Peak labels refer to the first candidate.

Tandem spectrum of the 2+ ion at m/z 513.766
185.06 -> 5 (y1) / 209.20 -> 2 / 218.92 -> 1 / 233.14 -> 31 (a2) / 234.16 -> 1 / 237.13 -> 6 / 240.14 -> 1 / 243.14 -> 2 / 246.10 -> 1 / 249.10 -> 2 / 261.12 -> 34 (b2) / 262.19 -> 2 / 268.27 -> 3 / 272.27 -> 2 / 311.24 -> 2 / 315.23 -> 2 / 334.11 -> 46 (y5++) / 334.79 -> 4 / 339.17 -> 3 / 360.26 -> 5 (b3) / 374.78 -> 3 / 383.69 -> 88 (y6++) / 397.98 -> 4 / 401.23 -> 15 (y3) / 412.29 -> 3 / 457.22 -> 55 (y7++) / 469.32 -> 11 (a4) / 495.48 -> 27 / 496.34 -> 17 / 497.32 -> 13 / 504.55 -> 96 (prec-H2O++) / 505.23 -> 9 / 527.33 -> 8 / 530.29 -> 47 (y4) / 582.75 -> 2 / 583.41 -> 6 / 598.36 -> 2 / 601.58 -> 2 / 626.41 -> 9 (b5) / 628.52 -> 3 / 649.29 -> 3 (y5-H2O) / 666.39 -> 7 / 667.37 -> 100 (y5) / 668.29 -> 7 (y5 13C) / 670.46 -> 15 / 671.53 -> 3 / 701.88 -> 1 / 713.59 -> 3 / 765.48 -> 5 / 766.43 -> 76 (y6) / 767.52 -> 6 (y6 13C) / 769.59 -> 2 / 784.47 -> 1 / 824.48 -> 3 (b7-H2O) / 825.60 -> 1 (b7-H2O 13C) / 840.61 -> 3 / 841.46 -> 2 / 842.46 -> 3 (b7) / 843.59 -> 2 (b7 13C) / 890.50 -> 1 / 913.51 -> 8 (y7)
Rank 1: IFVHESER[+10.0083] (secure)
PTMs: a heavy SILAC label on R8; Theoretical neutral mass: 1025.5170 Da; Intensity explained: 79%; Backbone bonds with an ion: 6 of 7; Protein: Conserved virulence factor B (cvfB, Q99U93); Protein positions: 184-191; Protein's organism: Staphylococcus aureus; Neutral mass: 1025.517 Da; Order taken from the database: S6-E7

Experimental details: Derived from Staphylococcus aureus subsp. aureus str. Newman. The sample: strain: Newman; material: cells; medium: chemically defined medium without methionine; treatment: methionine addition after methionine deprivation; dose: 10 mM methionine. Proteins were digested with trypsin. MS2 resolution: low (0.5 m/z tolerance).